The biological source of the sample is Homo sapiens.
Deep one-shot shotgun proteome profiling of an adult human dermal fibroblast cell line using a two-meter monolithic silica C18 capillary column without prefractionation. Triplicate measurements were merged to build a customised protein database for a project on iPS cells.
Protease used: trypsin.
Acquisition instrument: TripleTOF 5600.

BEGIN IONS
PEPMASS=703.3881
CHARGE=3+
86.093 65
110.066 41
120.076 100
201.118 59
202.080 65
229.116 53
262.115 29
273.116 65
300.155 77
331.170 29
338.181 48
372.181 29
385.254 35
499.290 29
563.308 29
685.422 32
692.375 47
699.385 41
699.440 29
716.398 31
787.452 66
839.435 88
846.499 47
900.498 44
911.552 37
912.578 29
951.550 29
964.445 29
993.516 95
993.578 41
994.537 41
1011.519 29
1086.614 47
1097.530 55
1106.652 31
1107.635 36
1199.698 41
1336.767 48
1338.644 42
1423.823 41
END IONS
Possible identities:
1) SNAVSLLSHLWLANTAAALR (confidence 0.90)
Calculated mass: 2107.1538 Da; Precursor error: -5.4 ppm; Observed mass: 2107.142 Da; Residues whose order the peaks leave open: S1-N2, S5-S8, W11-L12, N14-R20
Explained peaks: b2 (202.080), b3 (273.116), internal-LSH (338.181), b4 (372.181), y7-NH3 (699.385), y7 (716.398), y8 (787.452), y10 (1086.614), y11 (1199.698), y12 (1336.767)